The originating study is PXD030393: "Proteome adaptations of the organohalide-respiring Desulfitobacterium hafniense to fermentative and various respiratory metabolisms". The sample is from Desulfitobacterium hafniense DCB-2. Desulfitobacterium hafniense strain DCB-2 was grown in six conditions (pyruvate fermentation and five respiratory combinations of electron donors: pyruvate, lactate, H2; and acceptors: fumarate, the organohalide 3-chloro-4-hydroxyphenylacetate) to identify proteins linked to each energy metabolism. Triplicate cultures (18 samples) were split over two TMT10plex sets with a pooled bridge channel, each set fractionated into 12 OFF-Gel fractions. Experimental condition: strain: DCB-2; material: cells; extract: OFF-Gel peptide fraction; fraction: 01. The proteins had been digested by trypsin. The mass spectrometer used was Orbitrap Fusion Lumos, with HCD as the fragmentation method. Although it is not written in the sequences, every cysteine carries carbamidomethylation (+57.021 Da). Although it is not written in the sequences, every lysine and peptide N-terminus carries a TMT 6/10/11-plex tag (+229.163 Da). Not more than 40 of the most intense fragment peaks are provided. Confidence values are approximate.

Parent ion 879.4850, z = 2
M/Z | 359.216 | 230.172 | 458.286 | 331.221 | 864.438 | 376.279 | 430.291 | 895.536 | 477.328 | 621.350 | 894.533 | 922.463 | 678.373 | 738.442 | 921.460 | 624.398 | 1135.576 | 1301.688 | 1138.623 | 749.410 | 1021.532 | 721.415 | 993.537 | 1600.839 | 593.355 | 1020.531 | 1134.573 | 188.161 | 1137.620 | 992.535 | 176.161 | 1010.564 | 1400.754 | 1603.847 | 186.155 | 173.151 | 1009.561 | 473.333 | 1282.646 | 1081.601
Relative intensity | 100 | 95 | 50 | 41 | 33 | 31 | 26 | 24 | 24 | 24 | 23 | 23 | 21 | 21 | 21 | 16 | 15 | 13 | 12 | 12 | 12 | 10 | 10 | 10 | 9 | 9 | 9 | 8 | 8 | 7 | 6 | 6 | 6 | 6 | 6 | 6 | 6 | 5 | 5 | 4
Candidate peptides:
1. EVYGADGVNFTK | very strong
Modified residues: only the fixed ones | Elemental formula: C74[13C]8H126N16[15N]2O24 | Precursor mass error: +8.7 ppm | Bond coverage: 11 of 11 | Neutral mass: 1756.955 Da | Order taken from the database: none
Peak assignments:
230.172,cleaved tag
331.221,a1
359.216,b1
376.279,y1
430.291,a2
458.286,b2
477.328,y2
593.355,a3
621.350,b3
624.398,y3
678.373,b4
721.415,y4-NH3
738.442,y4
749.410,b5
864.438,b6
894.533,y6
895.536,y6 isotope
921.460,b7
922.463,b7 isotope
992.535,y7-NH3
1009.561,y7
1010.564,y7 isotope
1020.531,b8
1134.573,b9
1137.620,y9